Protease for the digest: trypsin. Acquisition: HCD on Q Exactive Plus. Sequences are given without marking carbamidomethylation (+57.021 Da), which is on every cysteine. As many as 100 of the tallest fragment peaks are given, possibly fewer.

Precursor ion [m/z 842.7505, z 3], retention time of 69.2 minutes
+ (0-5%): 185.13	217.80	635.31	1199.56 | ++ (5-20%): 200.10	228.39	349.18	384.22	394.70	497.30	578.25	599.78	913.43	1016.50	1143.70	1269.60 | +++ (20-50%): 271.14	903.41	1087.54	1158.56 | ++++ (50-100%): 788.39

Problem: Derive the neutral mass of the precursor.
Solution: Mass (neutral) 2525.230 Da, computed as (m/z − 1.00728) × 3.

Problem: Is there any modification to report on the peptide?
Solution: No, nothing to report.

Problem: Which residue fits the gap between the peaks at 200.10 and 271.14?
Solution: The peaks are 71.04 apart, matching alanine (A) with residue mass 71.04.

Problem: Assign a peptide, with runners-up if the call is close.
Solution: AQALLDEGDVEGAVAALDPLNDSSR [99%]

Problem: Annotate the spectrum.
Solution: 349.18 [y3], 578.25 [y5], 788.39 [y7], 394.70 [y7++], 903.41 [y8], 1016.50 [y9], 1087.54 [y10], 1158.56 [y11], 200.10 [b2], 271.14 [b3], 384.22 [b4], 497.30 [b5], 913.43 [b9], 1269.60 [b13], 185.13 [int(AL)]

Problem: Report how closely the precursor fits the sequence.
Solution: The calculated m/z comes out at 842.7488, for an error of +2.0 ppm.

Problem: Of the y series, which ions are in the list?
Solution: y3, y5, y7, y8, y9, y10 and y11.

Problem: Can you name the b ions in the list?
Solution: b2, b3, b4, b5, b9 and b13.